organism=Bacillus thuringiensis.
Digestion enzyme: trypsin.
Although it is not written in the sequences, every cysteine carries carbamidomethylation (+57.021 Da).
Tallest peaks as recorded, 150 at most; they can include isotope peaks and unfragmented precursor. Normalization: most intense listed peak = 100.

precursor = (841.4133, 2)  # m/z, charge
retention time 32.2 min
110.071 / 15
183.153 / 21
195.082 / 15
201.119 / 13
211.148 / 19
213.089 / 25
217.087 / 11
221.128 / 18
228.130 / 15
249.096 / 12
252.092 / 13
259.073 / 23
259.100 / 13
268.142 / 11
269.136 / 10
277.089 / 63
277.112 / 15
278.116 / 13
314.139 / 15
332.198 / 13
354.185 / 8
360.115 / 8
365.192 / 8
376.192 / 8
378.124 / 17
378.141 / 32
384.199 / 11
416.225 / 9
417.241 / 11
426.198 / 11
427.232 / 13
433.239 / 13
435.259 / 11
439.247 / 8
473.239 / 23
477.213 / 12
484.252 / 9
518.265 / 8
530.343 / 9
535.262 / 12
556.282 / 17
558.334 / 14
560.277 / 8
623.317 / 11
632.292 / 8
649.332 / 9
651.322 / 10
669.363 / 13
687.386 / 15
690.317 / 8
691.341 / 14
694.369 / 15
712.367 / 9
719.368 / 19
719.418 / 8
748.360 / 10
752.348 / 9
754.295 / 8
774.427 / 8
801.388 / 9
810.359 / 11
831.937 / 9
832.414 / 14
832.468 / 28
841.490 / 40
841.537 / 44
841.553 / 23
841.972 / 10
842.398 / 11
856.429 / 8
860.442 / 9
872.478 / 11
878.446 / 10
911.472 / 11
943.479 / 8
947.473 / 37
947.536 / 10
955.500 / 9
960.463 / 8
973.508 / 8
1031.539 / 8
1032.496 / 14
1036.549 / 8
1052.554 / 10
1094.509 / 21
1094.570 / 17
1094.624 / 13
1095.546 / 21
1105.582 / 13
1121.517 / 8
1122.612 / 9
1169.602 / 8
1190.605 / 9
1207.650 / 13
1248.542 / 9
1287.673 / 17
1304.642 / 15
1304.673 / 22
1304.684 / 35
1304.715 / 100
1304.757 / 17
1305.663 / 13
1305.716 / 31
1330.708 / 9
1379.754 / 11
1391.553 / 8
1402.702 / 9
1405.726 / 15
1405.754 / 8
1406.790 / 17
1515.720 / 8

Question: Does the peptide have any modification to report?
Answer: Yes, namely oxidation on M1.

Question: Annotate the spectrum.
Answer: 332.198 (y3 +NAK), 433.239 (y4 +T), 719.368 (y7 +TNA), 832.468 (y8 +L), 947.473 (y9 +D), 1094.570 (y10 +F), 1207.650 (y11 +L), 1304.684 (y12 +P), 1405.726 (y13 +T), 277.089 (b2 +M(+15.99)E), 378.141 (b3 +T), 416.225 (y4-17), 1190.605 (y11-17), 1287.673 (y12-17), 694.369 (y13-18^2+), 213.089 (b2-64), 259.073 (b2-18), 314.139 (b3-64), 360.115 (b3-18), 249.096 (a2), 832.414 (p-18^2+), 376.192 (LFD internal), 473.239 (PLFD internal)

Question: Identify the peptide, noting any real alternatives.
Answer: M(+15.99)ETPLFDLTNATNAK [confident, 99%]